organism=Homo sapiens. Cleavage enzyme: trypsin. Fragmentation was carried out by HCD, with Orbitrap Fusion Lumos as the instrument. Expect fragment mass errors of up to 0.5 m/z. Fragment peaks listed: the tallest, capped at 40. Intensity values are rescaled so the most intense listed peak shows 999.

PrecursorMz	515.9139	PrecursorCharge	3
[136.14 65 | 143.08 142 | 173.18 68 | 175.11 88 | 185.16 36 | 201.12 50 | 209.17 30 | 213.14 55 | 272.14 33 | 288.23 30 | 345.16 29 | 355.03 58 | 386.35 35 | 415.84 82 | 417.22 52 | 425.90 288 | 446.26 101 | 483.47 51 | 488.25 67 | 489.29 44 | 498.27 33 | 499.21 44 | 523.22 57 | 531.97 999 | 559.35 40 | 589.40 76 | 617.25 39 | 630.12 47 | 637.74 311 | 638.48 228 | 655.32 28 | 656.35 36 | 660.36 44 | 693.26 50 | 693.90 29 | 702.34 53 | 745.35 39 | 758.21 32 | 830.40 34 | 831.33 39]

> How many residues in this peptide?
Peptide length = 13 residues.

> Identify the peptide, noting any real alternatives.
1) AAEPDPDYENLRR [firm]

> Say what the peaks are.
136.14: Y immonium, 143.08: b2, 175.11: y1, 272.14: b3, 425.90: y6²⁺, 483.47: y7²⁺, 531.97: y8²⁺, 589.40: y9²⁺, 637.74: y10²⁺, 702.34: y11²⁺

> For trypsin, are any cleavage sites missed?
1, on the C-terminal side of R12.

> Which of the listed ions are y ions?
y1, y6, y7, y8, y9, y10 and y11.

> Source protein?
Ryanodine receptor 1 (RYR1, P21817), residues 1324 to 1336.